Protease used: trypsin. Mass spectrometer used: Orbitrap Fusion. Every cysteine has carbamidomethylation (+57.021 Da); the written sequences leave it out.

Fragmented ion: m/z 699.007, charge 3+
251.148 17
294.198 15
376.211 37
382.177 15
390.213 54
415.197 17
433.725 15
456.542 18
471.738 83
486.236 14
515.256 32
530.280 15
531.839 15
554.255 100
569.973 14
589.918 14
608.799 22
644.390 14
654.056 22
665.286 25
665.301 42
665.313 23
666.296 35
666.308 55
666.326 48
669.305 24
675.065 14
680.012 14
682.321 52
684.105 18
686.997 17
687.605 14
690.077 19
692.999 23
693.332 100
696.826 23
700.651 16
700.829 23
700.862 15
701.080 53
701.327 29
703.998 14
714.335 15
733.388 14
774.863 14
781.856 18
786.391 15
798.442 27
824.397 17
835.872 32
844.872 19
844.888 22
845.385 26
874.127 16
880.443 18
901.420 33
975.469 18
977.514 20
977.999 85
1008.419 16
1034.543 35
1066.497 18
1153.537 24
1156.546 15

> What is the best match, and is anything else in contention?
KREDHLYSGENTEEIFK 99%

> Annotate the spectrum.
390.213 b6++; 471.738 b7++; 515.256 b8++; 665.313 b11++; 666.326 b5; 692.999 precursor-H2O+++; 693.332 precursor-NH3+++; 774.863 y13-H2O++; 835.872 b14-H2O++; 844.872 b14++; 880.443 y7; 901.420 b15++; 1066.497 y9; 1153.537 y10

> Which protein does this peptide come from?
Histidine ammonia-lyase (NU08_0704, A0A444W2R8, Flavobacterium anhuiense), residues 265 to 281 (not unique: other genes encoding it, 1).

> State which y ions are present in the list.
y7, y9 and y10.